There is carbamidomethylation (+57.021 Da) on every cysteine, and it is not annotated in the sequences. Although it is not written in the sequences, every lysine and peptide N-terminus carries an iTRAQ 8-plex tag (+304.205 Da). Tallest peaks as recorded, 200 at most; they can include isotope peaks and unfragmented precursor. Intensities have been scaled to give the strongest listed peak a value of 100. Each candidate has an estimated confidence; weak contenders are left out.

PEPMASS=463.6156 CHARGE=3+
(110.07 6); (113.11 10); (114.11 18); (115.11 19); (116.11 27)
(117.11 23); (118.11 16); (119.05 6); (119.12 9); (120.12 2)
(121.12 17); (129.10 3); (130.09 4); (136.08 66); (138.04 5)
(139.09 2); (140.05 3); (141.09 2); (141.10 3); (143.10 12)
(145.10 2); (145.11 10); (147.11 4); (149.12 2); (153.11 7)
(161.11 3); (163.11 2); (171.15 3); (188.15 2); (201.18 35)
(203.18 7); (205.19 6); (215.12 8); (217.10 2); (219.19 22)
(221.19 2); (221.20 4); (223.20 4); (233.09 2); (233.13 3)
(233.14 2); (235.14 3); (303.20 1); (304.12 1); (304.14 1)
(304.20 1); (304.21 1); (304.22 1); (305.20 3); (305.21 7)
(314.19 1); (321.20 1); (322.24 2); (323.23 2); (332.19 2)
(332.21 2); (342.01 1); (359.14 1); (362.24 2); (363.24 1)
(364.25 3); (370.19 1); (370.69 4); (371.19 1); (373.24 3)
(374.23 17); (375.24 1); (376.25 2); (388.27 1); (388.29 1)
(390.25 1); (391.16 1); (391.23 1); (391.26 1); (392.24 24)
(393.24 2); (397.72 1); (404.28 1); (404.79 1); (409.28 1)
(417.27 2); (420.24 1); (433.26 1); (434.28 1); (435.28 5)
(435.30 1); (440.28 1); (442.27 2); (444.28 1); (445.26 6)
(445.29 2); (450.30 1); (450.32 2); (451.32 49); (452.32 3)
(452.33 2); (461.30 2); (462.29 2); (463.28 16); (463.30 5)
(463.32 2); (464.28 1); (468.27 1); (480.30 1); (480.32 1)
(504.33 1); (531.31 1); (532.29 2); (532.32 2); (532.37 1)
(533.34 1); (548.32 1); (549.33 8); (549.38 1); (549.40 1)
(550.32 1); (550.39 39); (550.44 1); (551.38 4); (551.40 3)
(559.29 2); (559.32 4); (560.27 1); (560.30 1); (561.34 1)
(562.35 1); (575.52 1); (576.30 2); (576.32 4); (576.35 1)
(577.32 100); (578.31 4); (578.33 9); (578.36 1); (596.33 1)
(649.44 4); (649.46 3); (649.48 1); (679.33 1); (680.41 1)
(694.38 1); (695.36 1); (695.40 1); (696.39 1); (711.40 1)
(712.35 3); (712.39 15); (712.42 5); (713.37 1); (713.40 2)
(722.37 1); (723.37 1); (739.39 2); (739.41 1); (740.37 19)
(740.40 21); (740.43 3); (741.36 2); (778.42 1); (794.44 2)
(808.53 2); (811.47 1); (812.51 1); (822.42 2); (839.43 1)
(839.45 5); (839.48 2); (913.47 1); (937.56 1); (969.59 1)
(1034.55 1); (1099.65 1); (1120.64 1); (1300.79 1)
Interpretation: SANYVVK
Assignment confidence: secure, 99%
PTMs: only the fixed ones; Calculated monoisotopic mass: 1387.8285 Da; Explained intensity: 58%; Cleavages seen: 5 of 6; Measured neutral mass: 1387.825 Da; Order taken from the database: A2-N3
Matched peaks:
m/z 113.11: reporter ion
m/z 114.11: reporter ion
m/z 115.11: reporter ion
m/z 116.11: reporter ion
m/z 117.11: reporter ion
m/z 118.11: reporter ion
m/z 119.12: reporter ion
m/z 120.12: reporter ion
m/z 121.12: reporter ion
m/z 136.08: imm Y
m/z 305.21: cleaved tag
m/z 364.25: a1
m/z 392.24: b1
m/z 393.24: b1 isotope
m/z 435.28: a2
m/z 445.26: b2-H2O
m/z 451.32: y1
m/z 452.32: y1 isotope
m/z 452.33: y1 isotope
m/z 532.37: y2-H2O
m/z 549.33: a3
m/z 550.39: y2
m/z 551.38: y2 isotope
m/z 559.32: b3-H2O
m/z 577.32: b3
m/z 578.33: b3 isotope
m/z 649.46: y3
m/z 712.39: a4
m/z 713.40: a4 isotope
m/z 722.37: b4-H2O
m/z 723.37: b4-H2O isotope
m/z 740.40: b4
m/z 812.51: y4
m/z 822.42: b5-NH3
m/z 839.45: b5

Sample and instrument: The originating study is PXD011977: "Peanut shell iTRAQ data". The sample derives from Arachis hypogaea. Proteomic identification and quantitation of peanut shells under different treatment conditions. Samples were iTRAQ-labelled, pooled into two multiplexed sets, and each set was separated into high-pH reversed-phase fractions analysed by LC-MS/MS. Sample conditions: run type: fraction series; material: shell; extract: high-pH reversed-phase peptide fraction; itraq channels: mixed treatment conditions. Peptides were generated by digestion with trypsin. The mass spectrometer used for acquisition was TripleTOF 5600.